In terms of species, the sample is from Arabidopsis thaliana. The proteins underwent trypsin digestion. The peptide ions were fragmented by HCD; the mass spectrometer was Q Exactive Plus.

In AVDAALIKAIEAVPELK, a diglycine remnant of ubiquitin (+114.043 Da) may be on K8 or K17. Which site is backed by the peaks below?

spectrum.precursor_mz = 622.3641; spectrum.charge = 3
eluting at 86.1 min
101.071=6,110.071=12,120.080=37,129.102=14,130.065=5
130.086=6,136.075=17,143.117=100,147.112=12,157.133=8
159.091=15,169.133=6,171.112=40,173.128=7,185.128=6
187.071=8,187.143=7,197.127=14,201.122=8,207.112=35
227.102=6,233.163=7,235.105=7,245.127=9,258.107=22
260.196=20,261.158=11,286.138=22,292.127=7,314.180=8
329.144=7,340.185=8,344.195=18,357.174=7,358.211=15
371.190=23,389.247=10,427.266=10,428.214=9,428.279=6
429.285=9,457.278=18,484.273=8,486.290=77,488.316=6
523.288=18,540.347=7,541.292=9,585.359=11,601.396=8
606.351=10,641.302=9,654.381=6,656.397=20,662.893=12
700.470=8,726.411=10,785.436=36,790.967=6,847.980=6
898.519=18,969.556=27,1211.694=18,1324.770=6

The modification is placed on K8, which gives AVDAALIK[GG]AIEAVPELK. y4 at 486.290, y7 at 785.436 and y9 at 969.556: consistent with K8, not with K17.

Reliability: 99%
Peak annotations: 129.102 -> y1-H2O; 130.086 -> y1-NH3; 143.117 -> a2; 147.112 -> y1; 157.133 -> AL-CO internal; 169.133 -> VP-CO internal; 171.112 -> b2; 185.128 -> AL internal; 187.071 -> DA internal; 197.127 -> VP internal; 227.102 -> PE internal; 258.107 -> DAA internal; 260.196 -> y2; 286.138 -> b3; 314.180 -> K[GG]A internal; 340.185 -> PEL internal; 357.174 -> b4; 371.190 -> DAAL internal; 427.266 -> IK[GG]A internal; 428.214 -> b5; 486.290 -> y4; 523.288 -> b6-H2O; 540.347 -> ALIK[GG] internal; 541.292 -> b6; 585.359 -> y5; 606.351 -> y10^2; 654.381 -> b7; 656.397 -> y6; 662.893 -> y11^2; 785.436 -> y7; 847.980 -> y15^2; 898.519 -> y8; 969.556 -> y9; 1211.694 -> y10; 1324.770 -> y11